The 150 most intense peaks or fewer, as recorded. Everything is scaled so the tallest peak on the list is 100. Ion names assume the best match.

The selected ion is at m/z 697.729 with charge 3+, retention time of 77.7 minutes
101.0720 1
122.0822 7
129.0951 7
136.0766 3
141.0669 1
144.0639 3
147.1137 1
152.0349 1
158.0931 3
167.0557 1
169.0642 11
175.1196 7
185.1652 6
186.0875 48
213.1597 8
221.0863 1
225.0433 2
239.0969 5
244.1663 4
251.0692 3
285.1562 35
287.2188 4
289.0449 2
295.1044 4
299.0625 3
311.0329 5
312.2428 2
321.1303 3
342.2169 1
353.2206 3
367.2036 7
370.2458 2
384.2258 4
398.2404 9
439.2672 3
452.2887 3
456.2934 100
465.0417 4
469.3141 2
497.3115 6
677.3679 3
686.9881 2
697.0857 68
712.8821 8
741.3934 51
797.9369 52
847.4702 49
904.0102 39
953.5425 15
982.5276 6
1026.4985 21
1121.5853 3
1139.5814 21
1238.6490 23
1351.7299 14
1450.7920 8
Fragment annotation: [(101.07, "Imm-Q"), (158.09, "a2"), (169.06, "b2-NH3"), (175.12, "y1"), (185.17, "internal-VI-CO"), (186.09, "b2"), (213.16, "internal-VI"), (285.16, "b3"), (342.22, "y3-NH3"), (370.25, "a4"), (398.24, "b4"), (439.27, "y4-NH3"), (456.29, "y4"), (469.31, "a5"), (497.31, "b5"), (677.37, "y12²⁺"), (712.88, "y13²⁺"), (741.39, "y14²⁺"), (797.94, "y15²⁺"), (847.47, "y16²⁺"), (904.01, "y17²⁺"), (953.54, "b10"), (982.53, "y9")]
Best match: GQVIVIGATNRPNSIDPALR - almost certain
Modifications: none
Calculated monoisotopic mass: 2090.1596 Da
Intensity explained: 66%
Precursor neutral mass: 2090.165 Da
Order not fixed by the main ion series: G1-Q2, T9-N10, P12-D16, P17-L19

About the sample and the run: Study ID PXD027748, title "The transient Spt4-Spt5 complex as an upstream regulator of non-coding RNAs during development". This one is from Paramecium tetraurelia. Sample conditions: material: whole-cell extract; time: beginning of sexual cycle (meiosis); medium: WGP medium, then starved; extract: anti-FLAG immunoprecipitate. Peptides were produced with trypsin as the protease. Source instrument: Q Exactive.